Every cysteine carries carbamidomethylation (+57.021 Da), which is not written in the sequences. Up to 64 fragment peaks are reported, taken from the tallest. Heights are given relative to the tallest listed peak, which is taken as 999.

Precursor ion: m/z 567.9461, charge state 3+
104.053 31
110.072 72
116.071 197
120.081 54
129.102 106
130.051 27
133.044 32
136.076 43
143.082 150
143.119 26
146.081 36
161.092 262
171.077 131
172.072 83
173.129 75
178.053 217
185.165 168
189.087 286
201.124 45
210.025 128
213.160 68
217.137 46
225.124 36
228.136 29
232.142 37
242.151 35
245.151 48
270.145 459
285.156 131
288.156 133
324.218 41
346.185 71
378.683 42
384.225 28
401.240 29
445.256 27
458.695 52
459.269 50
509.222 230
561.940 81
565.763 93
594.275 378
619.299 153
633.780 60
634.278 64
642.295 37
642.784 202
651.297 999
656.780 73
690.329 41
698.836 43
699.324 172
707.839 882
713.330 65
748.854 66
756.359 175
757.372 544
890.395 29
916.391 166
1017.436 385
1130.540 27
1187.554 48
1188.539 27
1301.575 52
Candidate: STVINGITCHCINGR, high, 99%
Mods: only the fixed ones
Formula: C68H116N24O23S2
Theoretical neutral mass: 1700.8087 Da
Backbone bonds with an ion: 12 of 14
Protein match: Mucin-6 (MUC6, Q6W4X9)
Protein positions: 736-750
Organism: Homo sapiens
Stretches of unproven order: S1-T2, G14-R15
Fragment matches: 651.297 y11^2; 707.839 y12^2; 757.372 y13^2; 270.145 b3-H2O; 1017.436 y8; 594.275 y10^2; 189.087 b2; 161.092 a2; 509.222 y8^2; 642.784 y11-NH3^2; 756.359 y6; 699.324 y12-NH3^2; 185.165 int. VI-CO; 916.391 y7; 619.299 y5; 288.156 b3; 285.156 int. ING; 171.077 b2-H2O; 565.763 y9^2; 172.072 int. NG; 561.940 p-H2O^3; 173.129 int. TV-CO; 110.072 immonium H; 346.185 y3; 213.160 int. VI; 748.854 y13-NH3^2; 1301.575 y11; 458.695 y7^2; 459.269 y4; 1187.554 y10; 201.124 int. TV; 698.836 y12-H2O^2; 378.683 y6^2; 232.142 y2; 642.295 y11-H2O^2; 133.044 immonium C(cam); 228.136 int. IN; 401.240 b4; 384.225 int. VING

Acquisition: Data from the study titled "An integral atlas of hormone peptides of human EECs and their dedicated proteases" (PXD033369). The biological material was derived from Homo sapiens. Conditions of this sample: genotype: wild type. Protease: none. For these measurements the instrument was Orbitrap Exploris 480.